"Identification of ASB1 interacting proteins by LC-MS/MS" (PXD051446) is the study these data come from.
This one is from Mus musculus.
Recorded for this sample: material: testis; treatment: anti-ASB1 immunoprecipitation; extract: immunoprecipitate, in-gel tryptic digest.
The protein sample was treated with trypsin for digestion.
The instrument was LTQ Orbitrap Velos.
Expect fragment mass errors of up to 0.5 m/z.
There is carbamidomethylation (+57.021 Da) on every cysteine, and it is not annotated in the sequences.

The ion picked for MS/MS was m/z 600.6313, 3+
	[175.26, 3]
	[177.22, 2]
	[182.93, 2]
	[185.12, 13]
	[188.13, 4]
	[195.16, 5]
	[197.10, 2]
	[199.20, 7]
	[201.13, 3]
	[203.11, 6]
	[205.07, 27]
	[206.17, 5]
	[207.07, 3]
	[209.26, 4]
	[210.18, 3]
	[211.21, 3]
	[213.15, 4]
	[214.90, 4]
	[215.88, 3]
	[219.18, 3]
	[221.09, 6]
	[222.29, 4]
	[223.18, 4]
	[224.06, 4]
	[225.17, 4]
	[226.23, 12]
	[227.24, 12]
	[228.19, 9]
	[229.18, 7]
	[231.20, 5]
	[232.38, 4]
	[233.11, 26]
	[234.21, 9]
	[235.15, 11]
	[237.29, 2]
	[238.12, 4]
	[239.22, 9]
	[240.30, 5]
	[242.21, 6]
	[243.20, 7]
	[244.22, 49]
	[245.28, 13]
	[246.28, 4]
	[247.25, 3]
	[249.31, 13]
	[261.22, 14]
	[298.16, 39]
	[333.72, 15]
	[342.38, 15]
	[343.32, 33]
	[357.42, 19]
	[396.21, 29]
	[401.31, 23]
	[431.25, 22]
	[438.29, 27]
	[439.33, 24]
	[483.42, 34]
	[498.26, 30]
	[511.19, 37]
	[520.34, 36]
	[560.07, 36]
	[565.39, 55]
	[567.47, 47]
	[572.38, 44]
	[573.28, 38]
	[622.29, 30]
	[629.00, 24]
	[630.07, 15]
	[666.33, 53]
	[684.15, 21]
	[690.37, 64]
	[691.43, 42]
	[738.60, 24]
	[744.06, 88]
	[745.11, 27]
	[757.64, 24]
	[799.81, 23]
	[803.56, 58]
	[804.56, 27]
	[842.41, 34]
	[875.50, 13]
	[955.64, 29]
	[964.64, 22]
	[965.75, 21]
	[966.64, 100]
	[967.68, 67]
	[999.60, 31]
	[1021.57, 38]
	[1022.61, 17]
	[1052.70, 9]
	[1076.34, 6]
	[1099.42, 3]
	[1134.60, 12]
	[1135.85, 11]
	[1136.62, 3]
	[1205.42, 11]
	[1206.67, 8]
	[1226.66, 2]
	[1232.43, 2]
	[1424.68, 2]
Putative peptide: AIEPSMFMNIAPPPER
Reliability: 0.99
PTMs: none
Molecular formula: C80H126N20O23S2
Calculated monoisotopic mass: 1798.8746 Da
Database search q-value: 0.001
Species: Mus musculus
Neutral mass: 1798.872 Da
Residues the ladder does not order: A1-I2, P4-N9, P14-E15
Annotated peaks: y13(2+) (744.06) | y6 (666.33) | b10(2+) (567.47) | y5(2+) (298.16) | b9 (1021.57) | b9(2+) (511.19) | y4 or b5 (498.26) | y8-18(2+) (438.29) | y3 (401.31) | b9 M+1 (1022.61) | y6(2+) (333.72) | y8-18 (875.50) | b2 (185.12) | b10 (1134.60) | b11 (1205.42) | y3(2+) (201.13) | y1 (175.26)